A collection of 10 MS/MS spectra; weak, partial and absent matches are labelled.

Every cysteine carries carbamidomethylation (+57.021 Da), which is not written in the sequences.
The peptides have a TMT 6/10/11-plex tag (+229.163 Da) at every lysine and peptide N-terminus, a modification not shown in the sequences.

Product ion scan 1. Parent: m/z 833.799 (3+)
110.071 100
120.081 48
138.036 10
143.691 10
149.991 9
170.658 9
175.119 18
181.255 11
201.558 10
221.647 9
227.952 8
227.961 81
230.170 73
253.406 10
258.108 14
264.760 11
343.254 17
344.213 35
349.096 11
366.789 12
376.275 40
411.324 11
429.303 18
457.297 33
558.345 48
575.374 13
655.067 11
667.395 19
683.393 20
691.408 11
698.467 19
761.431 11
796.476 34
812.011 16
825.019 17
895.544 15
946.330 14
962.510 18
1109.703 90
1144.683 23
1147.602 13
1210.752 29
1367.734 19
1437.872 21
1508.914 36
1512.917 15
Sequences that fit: unidentified

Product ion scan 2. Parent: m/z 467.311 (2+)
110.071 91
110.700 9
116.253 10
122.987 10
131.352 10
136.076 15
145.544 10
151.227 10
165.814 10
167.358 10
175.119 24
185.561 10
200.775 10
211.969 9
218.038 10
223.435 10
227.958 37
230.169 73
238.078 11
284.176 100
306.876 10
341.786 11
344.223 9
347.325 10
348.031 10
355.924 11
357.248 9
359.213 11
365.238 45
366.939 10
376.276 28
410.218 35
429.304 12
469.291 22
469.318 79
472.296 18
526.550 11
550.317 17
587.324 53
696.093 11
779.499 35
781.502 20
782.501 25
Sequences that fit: no peptide assigned

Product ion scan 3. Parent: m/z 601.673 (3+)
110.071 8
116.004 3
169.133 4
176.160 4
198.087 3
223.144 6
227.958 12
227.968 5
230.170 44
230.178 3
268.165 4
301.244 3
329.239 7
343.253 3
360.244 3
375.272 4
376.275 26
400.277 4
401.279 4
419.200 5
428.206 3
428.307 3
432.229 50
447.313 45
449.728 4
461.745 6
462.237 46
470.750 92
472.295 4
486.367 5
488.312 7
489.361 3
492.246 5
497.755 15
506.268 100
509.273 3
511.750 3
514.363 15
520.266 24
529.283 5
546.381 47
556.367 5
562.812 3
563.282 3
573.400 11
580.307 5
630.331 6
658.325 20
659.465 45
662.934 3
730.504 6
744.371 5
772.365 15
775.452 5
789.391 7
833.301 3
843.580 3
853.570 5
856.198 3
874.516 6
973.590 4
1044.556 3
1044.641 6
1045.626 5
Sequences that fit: none found

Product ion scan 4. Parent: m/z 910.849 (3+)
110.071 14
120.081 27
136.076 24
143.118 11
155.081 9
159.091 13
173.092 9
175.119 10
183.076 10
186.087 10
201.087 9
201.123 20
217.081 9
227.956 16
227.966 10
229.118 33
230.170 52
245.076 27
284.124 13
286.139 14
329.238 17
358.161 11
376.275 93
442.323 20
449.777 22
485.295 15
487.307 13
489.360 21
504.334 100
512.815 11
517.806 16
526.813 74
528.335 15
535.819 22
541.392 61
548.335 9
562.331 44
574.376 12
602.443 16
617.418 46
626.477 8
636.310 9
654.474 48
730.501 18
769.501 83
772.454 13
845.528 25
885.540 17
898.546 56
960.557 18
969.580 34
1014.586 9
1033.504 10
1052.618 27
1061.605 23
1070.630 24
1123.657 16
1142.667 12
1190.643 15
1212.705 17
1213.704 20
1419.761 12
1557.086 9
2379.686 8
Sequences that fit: no confident match

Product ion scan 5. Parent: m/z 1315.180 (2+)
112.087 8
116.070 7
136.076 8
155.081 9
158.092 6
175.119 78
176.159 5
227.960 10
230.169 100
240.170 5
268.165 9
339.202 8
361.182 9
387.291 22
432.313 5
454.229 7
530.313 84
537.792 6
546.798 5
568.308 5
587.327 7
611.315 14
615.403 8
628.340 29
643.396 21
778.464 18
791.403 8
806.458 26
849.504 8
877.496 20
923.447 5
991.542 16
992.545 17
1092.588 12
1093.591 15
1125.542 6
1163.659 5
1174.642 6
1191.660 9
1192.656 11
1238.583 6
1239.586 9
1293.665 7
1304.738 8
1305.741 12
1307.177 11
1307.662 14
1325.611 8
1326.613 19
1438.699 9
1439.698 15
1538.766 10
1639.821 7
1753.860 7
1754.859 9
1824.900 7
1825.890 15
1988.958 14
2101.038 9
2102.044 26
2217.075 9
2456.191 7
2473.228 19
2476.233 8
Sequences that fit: no peptide assigned

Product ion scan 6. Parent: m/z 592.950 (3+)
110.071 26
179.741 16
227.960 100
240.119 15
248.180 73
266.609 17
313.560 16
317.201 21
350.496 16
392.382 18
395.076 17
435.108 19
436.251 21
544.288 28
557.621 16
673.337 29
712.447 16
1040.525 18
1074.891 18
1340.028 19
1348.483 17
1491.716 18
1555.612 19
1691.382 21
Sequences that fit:
1) SPGSDQESSPHTYR (uncertain, 60%)
Peak identities: 110.071: imm H, 317.201: b1, 673.337: b5

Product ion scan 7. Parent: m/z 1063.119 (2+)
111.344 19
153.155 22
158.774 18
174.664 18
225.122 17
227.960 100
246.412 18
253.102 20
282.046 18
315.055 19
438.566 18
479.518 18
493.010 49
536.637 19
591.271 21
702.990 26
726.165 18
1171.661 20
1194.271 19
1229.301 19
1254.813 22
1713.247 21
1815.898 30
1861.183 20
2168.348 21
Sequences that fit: not identified

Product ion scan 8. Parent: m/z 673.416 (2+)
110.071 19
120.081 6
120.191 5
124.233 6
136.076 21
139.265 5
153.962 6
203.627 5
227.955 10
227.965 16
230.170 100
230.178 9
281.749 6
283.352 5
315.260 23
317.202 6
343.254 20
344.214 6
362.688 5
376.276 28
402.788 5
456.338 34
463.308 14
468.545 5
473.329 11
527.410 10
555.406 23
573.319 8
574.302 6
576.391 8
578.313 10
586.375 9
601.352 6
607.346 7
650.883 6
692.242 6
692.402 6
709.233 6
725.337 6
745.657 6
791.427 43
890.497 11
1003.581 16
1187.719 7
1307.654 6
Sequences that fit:
1) ILVPSCAK (favoured, 80%)
Peak identities: 230.170: intact tag, 315.260: a1, 343.254: b1, 376.276: y1, 456.338: b2, 527.410: a3, 555.406: b3, 607.346: y3, 791.427: y5, 890.497: y6, 1003.581: y7

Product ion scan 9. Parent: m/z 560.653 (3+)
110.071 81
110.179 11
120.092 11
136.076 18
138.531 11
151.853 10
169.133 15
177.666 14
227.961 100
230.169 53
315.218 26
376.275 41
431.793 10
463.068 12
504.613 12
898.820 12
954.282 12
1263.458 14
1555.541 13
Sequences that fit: unassigned

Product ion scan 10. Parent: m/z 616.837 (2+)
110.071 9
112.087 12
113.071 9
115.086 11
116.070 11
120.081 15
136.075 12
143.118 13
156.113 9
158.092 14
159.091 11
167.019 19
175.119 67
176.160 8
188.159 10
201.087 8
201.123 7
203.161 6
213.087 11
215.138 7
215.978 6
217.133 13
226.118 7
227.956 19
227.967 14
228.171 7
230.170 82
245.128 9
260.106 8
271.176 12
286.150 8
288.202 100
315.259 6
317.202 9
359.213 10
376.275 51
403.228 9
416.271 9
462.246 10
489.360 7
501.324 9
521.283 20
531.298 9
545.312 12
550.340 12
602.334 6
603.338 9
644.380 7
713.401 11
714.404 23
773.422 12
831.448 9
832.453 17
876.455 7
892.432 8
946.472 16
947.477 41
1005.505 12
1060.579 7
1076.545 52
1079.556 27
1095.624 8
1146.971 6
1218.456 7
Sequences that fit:
1) SVEGLDDLR (probable, 90%)
Explained intensity: 33% | Cleavages seen: 7 of 8 | Residues the ladder does not order: L5-D6
Peak identities: 112.087: imm R-NH3, 158.092: y1-NH3, 175.119: y1, 230.170: intact tag, 271.176: y2-NH3, 288.202: y2, 317.202: b1, 403.228: y3, 416.271: b2, 545.312: b3, 602.334: b4

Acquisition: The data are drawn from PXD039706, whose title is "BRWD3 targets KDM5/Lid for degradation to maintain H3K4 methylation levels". The sample comes from Drosophila melanogaster. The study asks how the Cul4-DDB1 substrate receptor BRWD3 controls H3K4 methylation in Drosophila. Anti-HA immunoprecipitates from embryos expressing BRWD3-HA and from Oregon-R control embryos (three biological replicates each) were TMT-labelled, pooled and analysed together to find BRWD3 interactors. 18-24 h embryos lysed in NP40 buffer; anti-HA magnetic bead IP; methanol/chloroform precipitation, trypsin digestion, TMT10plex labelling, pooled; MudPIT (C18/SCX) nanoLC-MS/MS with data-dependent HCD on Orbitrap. The sample: material: embryos; time: 18-24 h after egg laying; extract: anti-HA immunoprecipitation; mixed conditions: BRWD3-HA IP and Oregon-R control IP, 3 replicates each. Digestion enzyme: trypsin. For these measurements the instrument was Orbitrap Fusion and fragmentation was done by HCD.